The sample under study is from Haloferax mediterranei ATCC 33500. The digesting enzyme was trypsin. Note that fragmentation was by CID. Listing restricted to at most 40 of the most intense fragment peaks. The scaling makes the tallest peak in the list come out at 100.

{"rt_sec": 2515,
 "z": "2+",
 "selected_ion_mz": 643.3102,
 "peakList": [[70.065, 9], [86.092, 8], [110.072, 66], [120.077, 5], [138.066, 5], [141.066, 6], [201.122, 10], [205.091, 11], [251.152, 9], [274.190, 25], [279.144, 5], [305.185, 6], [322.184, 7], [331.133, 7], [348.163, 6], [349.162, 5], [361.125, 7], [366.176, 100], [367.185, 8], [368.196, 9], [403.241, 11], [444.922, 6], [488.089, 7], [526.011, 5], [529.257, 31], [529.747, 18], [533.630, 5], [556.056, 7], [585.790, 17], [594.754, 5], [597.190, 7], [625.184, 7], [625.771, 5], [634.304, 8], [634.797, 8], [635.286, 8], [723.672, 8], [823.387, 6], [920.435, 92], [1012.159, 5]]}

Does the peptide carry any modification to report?
None.

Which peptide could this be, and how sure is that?
1. DLHPSGFEEVR: very strong

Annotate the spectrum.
{"366.176": "b3", "920.435": "y8", "110.072": "immonium H", "529.257": "y9++", "274.190": "y2", "585.790": "y10++", "201.122": "a2", "70.065": "immonium P", "634.797": "parent-NH3++", "634.304": "parent-H2O++", "823.387": "y7", "348.163": "b3-H2O"}